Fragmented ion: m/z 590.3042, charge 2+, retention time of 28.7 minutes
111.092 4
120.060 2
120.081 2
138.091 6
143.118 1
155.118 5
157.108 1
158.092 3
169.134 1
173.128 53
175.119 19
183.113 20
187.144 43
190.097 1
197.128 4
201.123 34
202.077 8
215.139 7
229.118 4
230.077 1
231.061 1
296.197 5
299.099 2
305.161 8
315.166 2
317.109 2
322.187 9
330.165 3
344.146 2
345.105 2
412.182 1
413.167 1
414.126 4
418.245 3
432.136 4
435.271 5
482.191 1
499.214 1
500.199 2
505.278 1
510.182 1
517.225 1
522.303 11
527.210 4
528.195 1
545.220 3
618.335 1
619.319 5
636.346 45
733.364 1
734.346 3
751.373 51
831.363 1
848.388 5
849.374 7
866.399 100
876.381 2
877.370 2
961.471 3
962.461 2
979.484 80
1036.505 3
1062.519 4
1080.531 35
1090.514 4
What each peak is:
| m/z | ion |
|---|---|
| 175.12 | y1 |
| 322.19 | y2 |
| 435.27 | y3 |
| 522.30 | y4 |
| 636.35 | y5 |
| 751.37 | y6 |
| 866.40 | y7 |
| 979.48 | y8 |
| 1080.53 | y9 |
| 201.12 | b2 |
| 157.11 | y1-H2O |
| 158.09 | y1-NH3 |
| 305.16 | y2-NH3 |
| 418.25 | y3-NH3 |
| 505.28 | y4-NH3 |
| 618.34 | y5-H2O |
| 619.32 | y5-NH3 |
| 733.36 | y6-H2O |
| 734.35 | y6-NH3 |
| 848.39 | y7-H2O |
| 849.37 | y7-NH3 |
| 961.47 | y8-H2O |
| 962.46 | y8-NH3 |
| 1062.52 | y9-H2O |
| 183.11 | b2-H2O |
| 296.20 | b3-H2O |
| 173.13 | a2 |
| 187.14 | TL-CO internal |
| 197.13 | TL-H2O internal |
| 215.14 | TL internal |
| 229.12 | LD internal |
| 230.08 | DN internal |
| 231.06 | DD internal |
| 299.10 | DNS-H2O internal |
| 315.17 | NSL internal |
| 317.11 | DNS internal |
| 330.17 | TLD internal |
| 344.15 | LDD internal |
| 345.11 | DDN internal |
| 432.14 | DDNS internal |
| 120.08 | imm F |
Suggested sequence: VTLDDNSLFR
Conf.: 99%
Modifications: none
Calculated mass: 1178.5932 Da
Error: +0.6 ppm
Backbone bonds with an ion: 9 of 9
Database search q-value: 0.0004
Order not fixed by the main ion series: none

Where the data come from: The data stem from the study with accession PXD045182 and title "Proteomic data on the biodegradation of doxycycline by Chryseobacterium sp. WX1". Organism: Chryseobacterium sp. P567. Sample conditions: strain: WX1; material: cells; time: 24 h; medium: doxycycline degradation medium. Proteolysis was carried out with trypsin. Instrument: Orbitrap Exploris 480; fragmentation: HCD.